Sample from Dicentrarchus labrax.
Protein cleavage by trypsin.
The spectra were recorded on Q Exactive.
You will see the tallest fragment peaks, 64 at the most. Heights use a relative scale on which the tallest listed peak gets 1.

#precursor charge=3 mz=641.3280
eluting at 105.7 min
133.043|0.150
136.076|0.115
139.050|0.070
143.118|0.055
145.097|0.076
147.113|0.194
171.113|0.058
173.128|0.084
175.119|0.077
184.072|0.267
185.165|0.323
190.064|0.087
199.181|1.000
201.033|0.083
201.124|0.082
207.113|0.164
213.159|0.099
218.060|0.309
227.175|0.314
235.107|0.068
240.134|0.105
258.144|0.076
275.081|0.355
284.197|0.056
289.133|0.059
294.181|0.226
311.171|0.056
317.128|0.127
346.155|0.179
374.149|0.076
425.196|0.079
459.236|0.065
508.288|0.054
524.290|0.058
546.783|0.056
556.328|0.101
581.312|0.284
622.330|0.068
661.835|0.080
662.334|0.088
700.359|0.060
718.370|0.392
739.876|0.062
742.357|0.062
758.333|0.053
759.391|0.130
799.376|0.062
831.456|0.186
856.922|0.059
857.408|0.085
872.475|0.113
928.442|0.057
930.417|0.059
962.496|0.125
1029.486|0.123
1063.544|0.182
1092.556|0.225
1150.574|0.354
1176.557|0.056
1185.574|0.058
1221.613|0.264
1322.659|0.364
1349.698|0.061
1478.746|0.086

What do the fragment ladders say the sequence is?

Neutral mass 1920.962 Da (precursor m/z 641.3280, 3+).

The y ladder begins at 19.018 (water plus a proton) and is read from the C-terminus:
y1 147.113: +128.095 = K
y2 294.181: +147.068 = F
y4 524.290: +230.109 = a mass that would fit E + T, or M + V
y5 581.312: +57.022 = G
y6 718.370: +137.058 = H
y7 831.456: +113.086 = L/I
y8 962.496: +131.040 = M
y9 1063.544: +101.048 = T
y10 1150.574: +87.030 = S
y11 1221.613: +71.039 = A
y12 1322.659: +101.046 = T
y ion 1478.746: +156.087 = a mass that would fit R, or G + V
Beyond the last y ion, up to the whole peptide (MH+): 443.22 = a stretch of undetermined residues

Beginning at a proton (1.007), read the b ions from the N-terminus:
b2 227.175: +226.168 = a mass that would fit L/I + L/I
b3 284.197: +57.022 = G

Given the precursor mass, the b ion at 284.197 and the y ion at 1478.746 break bonds that are 160.03 apart: C(+57.02)

Together the steps give <gap 226.168>GC[Carbamidomethyl]<gap 156.087>TASTMLHG<gap 230.109>FK, with each open stretch written as its mass. Mass does not tell L from I, so L stands for either.

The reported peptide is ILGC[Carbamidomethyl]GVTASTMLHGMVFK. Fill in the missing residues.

226.168 = IL (calculated 226.168)
156.087 = GV (calculated 156.090)
230.109 = MV (calculated 230.109)
Calculated mass 1920.962 Da; observed 1920.962 Da.

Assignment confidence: 99%
Explained peaks: 133.04 -> Imm-C(cam) | 143.12 -> internal LG-CO | 147.11 -> y1+ | 171.11 -> internal LG | 173.13 -> internal VT-CO | 190.06 -> internal GC[Carbamidomethyl]-CO | 199.18 -> a2+ | 201.12 -> internal VT | 218.06 -> internal GC[Carbamidomethyl] | 227.18 -> b2+ | 240.13 -> internal GVT-H2O | 258.14 -> internal GVT | 275.08 -> internal GC[Carbamidomethyl]G | 284.20 -> b3+ | 294.18 -> y2+ | 317.13 -> internal C[Carbamidomethyl]GV | 374.15 -> internal GC[Carbamidomethyl]GV | 425.20 -> internal HGMV | 524.29 -> y4+ | 581.31 -> y5+ | 661.84 -> y12++ | 662.33 -> b13-H2O++ | 718.37 -> y6+ | 739.88 -> y14++ | 831.46 -> y7+ | 962.50 -> y8+ | 1063.54 -> y9+ | 1150.57 -> y10+ | 1221.61 -> y11+ | 1322.66 -> y12+ | 1478.75 -> y14+